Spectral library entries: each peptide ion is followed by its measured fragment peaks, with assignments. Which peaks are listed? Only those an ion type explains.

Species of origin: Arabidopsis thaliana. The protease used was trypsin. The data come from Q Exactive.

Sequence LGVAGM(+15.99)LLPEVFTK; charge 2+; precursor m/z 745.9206
395.225 Th, 166 [y3]
481.279 Th, 79 [b6-CH4SO]
517.280 Th, 35 [a6]
545.275 Th, 43 [b6]
623.338 Th, 35 [y5]
630.367 Th, 47 [a7]
658.365 Th, 69 [b7]
702.379 Th, 40 [y6-H2O]
707.444 Th, 47 [b8-CH4SO]
720.391 Th, 1000 [y6]
771.445 Th, 50 [b8]
833.478 Th, 338 [y7]
946.564 Th, 293 [y8]
1029.594 Th, 63 [y9-CH4SO]
1086.620 Th, 242 [y10-CH4SO]
1093.592 Th, 125 [y9]
1150.621 Th, 446 [y10]
1157.662 Th, 201 [y11-CH4SO]
1221.657 Th, 264 [y11]
Assignment confidence: 99%

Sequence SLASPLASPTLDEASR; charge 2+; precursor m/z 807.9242
359.194 Th, 62 [b4]
462.235 Th, 69 [y4]
577.254 Th, 27 [y5]
619.825 Th, 50 [y12-H2O^2]
628.827 Th, 178 [y12^2]
672.349 Th, 29 [y13^2]
791.390 Th, 19 [y7]
888.446 Th, 520 [y8]
975.476 Th, 535 [y9]
1046.515 Th, 515 [y10]
1159.603 Th, 154 [y11]
1256.653 Th, 1000 [y12]
1343.694 Th, 144 [y13]
1414.722 Th, 135 [y14]
Assignment confidence: 99%